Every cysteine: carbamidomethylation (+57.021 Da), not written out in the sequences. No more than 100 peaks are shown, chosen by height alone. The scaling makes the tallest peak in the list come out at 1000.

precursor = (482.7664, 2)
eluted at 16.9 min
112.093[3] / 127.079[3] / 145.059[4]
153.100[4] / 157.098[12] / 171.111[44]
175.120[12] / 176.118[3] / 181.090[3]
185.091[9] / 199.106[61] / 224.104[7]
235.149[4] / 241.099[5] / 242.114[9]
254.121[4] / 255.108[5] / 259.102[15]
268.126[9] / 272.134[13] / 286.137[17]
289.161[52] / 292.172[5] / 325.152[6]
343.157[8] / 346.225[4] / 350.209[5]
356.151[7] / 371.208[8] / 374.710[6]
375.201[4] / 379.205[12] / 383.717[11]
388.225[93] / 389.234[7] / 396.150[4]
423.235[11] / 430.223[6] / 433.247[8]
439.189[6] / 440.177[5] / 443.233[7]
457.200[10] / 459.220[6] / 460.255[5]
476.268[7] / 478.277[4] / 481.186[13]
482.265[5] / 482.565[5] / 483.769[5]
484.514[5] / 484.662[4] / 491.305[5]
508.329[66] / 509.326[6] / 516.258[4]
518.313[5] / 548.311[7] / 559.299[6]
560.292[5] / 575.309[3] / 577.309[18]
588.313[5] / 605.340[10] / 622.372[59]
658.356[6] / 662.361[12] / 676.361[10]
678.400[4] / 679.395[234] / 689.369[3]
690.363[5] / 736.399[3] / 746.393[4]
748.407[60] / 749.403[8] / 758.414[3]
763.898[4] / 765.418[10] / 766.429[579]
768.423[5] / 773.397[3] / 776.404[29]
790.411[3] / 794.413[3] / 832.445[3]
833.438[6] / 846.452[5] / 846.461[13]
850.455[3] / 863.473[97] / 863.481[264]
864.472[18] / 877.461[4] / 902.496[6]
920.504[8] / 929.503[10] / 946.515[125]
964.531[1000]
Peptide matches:
- TPLM(+15.99)AFLR	very likely
Elemental formula: C44H73N11O11S; Calculated mass: 963.5212 Da; Mass error: -3.0 ppm; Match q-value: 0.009; Precursor neutral mass: 963.518 Da; Order not shown by the fragments: L3-L7
Identified fragments:
p: 964.531
y(6): 766.429
y(7): 863.481
b(2): 199.106
a(2): 171.111
y(7)-NH3: 846.461
y(1): 175.120
y(6)++: 383.717
y(6)-NH3++: 375.201
internal PLM(+15.99)AFL: 689.369
b(7): 790.411

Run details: The proteins were cleaved with trypsin.